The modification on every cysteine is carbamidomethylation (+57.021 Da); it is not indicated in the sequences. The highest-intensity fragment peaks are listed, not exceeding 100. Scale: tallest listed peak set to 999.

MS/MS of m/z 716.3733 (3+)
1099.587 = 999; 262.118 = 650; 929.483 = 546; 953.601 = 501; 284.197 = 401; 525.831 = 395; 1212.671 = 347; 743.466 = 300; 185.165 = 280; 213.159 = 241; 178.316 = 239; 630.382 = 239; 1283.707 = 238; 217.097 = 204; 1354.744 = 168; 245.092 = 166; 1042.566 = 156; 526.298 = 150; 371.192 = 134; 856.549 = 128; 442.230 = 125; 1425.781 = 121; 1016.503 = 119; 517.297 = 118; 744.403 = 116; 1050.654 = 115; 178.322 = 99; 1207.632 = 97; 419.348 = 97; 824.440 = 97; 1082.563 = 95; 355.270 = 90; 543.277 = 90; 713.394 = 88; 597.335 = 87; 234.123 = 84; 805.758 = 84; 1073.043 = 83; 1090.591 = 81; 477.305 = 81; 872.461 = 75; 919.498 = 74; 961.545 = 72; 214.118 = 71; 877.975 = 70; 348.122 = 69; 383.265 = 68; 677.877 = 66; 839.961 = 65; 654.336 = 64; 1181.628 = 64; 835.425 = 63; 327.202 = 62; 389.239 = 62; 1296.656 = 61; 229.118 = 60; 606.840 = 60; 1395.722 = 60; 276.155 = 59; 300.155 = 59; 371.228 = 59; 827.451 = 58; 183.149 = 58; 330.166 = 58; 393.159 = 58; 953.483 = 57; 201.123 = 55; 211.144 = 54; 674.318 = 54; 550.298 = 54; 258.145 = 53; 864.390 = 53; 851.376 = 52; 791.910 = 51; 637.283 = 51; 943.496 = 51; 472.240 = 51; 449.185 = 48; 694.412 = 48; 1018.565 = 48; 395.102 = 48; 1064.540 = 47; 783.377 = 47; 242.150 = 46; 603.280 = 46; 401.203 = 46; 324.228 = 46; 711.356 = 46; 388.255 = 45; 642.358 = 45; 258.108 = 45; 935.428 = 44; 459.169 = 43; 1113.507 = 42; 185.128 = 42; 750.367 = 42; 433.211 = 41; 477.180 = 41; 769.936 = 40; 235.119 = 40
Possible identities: {"FNMTDIAAAIGLGQFAHIEK": 0.99}
PTMs: none
Theoretical neutral mass: 2146.0881 Da
Mass error: +4.6 ppm
Intensity explained: 48%
Cleavages seen: 17 of 19
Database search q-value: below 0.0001
Neutral mass: 2146.098 Da
Marked peaks: 185.128 internal-IA, 201.123 internal-DI-CO, 214.118 internal-AAA, 229.118 internal-DI, 234.123 a2, 242.150 internal-AIG, 245.092 b2-NH3, 258.145 y2-H2O, 262.118 b2, 276.155 y2, 300.155 internal-DIA, 327.202 internal-IAAA, 330.166 internal-TDI, 348.122 internal-MTD, 371.192 internal-DIAA, 371.228 y3-H2O, 389.239 y3, 393.159 b3, 401.203 internal-TDIA, 477.180 b4-NH3, 526.298 y4, 550.298 y10 2+, 597.335 y5, 606.840 y11 2+, 642.358 y12 2+, 677.877 y13 2+, 713.394 y14 2+, 744.403 y6, 769.936 y15 2+, 827.451 y16 2+, 864.390 b8, 872.461 y7, 877.975 y17 2+, 929.483 y8, 935.428 b9, 943.496 y18 2+, 1042.566 y9, 1082.563 y10-NH3, 1099.587 y10, 1212.671 y11, 1283.707 y12, 1354.744 y13, 1425.781 y14
Probably co-isolated: VIAVPHDKLSQLYVDVKEYTDLPPLLLEQIK (5+), giving 213.159 b2, 284.197 b3, 383.265 b4, 388.255 y3, 517.297 y4, 630.382 y5, 743.466 y6, 856.549 y7, 953.601 y8, 1050.654 y9

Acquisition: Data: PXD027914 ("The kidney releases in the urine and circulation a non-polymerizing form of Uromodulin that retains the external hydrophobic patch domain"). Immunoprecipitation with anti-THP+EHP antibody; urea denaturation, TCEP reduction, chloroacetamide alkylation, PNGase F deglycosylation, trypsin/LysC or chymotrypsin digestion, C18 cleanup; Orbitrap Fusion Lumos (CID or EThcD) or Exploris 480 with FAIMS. Conditions of this sample: organism: Homo sapiens; method: Orbitrap Fusion Lumos, trypsin digest, EThcD. Protein cleavage by trypsin. The technique used to fragment the peptides was HCD.